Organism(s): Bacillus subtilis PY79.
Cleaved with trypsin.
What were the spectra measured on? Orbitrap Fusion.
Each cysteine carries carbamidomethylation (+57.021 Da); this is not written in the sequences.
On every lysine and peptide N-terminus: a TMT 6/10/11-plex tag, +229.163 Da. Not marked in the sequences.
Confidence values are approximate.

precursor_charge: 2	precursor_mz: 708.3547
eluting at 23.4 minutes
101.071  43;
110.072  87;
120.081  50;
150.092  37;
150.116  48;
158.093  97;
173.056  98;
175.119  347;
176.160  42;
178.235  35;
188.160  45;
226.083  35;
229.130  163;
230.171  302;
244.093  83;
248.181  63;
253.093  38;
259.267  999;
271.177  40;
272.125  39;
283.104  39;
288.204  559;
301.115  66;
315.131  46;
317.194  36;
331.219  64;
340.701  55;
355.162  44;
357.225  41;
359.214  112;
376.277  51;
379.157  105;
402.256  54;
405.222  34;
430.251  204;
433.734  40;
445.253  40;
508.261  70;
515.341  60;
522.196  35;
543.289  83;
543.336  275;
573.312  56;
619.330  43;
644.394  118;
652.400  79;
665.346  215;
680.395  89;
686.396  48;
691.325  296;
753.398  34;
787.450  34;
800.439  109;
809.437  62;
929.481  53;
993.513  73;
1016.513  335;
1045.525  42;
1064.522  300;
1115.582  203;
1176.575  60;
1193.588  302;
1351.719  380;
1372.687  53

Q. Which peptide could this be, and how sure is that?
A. EALHEGM[Oxidation]DLR (90%)

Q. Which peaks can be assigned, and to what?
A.
m/z 110.072: imm. H
m/z 158.093: y1-NH3
m/z 175.119: y1
m/z 230.171: intact tag
m/z 271.177: y2-NH3
m/z 288.204: y2
m/z 331.219: a1
m/z 359.214: b1
m/z 402.256: a2
m/z 405.222: b5(2+)
m/z 430.251: b2
m/z 433.734: b6(2+)
m/z 515.341: a3
m/z 543.289: y5-CH4SO
m/z 543.336: b3
m/z 652.400: a4
m/z 680.395: b4
m/z 809.437: b5
m/z 993.513: y9-CH4SO
m/z 1064.522: b8-CH4SO